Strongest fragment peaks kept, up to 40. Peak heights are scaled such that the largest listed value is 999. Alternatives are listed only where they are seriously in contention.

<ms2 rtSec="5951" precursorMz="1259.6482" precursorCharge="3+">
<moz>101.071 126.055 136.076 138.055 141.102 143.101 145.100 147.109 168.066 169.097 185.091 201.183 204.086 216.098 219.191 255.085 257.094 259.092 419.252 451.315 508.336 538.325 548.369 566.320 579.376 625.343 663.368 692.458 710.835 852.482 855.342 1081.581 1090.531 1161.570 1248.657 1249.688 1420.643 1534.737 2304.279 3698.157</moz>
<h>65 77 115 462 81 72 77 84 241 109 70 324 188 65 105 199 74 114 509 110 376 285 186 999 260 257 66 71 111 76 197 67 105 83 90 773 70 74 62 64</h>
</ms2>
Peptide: [iTRAQ8plex]-NFPPSQDASGDLYTTSSQLTLPATQC[Carbamidomethyl]LAGK[iTRAQ8plex] (90%)
Modifications: an iTRAQ 8-plex tag on the N-terminus, carbamidomethylation on C26 and an iTRAQ 8-plex tag on K30
Elemental formula: C150[13C]14H262N42[15N]2O55S
Calculated monoisotopic mass: 3775.9188 Da
Precursor error: +1.0 ppm
Intensity explained: 62%
Bond coverage: 13 of 29
From protein: Immunoglobulin heavy constant alpha 1 (IGHA1, P01876)
Measured neutral mass: 3775.923 Da
Residues whose order the peaks leave open: P4-D7, S9-D11, L12-L21, P22-A23, T24-Q25
Fragment assignments:
101.071 → immonium Q
136.076 → immonium Y
141.102 → internal PA-CO
169.097 → internal PA
185.091 → internal PS
216.098 → internal SQ
419.252 → b1
451.315 → y1
508.336 → y2
538.325 → a2
566.320 → b2
579.376 → y3
625.343 → y9(2+)
663.368 → b3
692.458 → y4
852.482 → y5
1081.581 → y7
1090.531 → b7
1161.570 → b8
1249.688 → y9
1420.643 → b11

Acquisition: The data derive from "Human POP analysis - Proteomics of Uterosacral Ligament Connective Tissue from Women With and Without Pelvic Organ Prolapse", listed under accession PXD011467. The sample derives from Homo sapiens. Sample conditions: material: uterosacral ligament connective tissue. Proteolysis was carried out with trypsin. Measurements were performed with Q Exactive as the instrument.